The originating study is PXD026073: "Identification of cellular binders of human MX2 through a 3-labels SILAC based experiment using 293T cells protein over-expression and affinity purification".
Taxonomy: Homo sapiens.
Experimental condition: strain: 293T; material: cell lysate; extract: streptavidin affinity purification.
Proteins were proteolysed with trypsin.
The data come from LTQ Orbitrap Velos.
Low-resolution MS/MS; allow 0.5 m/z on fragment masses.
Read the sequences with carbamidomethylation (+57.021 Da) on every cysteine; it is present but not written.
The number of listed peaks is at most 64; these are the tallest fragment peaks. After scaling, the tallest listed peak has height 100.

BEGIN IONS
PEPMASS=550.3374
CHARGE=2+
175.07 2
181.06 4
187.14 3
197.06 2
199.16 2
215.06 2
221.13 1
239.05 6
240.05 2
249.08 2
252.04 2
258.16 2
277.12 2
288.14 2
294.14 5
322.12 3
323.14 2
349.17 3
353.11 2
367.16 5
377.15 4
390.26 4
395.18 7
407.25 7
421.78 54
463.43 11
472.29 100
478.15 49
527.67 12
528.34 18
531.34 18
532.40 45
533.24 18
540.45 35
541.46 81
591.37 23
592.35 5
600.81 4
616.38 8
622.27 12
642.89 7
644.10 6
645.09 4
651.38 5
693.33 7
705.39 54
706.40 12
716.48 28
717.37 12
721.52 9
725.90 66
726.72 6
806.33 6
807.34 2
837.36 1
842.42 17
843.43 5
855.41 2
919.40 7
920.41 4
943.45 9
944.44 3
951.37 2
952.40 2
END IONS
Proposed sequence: GVTHNIALLR(+6.02)
Certainty: 0.99
Other contenders: none
Precursor mass error: -0.2 ppm | Matched intensity: 59% | Backbone bonds with an ion: 8 of 9 | Residues whose order the peaks leave open: G1-V2
Peak annotations: y1 181.06; y2 294.14; y3 407.25; y4 478.15; y5 591.37; y6 705.39; y7 842.42; y7^2 421.78; y8 943.45; y8^2 472.29; b4 395.18; b6 622.27; b7 693.33; b8 806.33; b9 919.40; y3-NH3 390.26; y8-H2O^2 463.43; b4-H2O 377.15; a4 367.16; precursor-H2O^2 541.46; y5+i 592.35; y6+i 706.40; b8+i 807.34; y7+i 843.43; b9+i 920.41; y8+i 944.44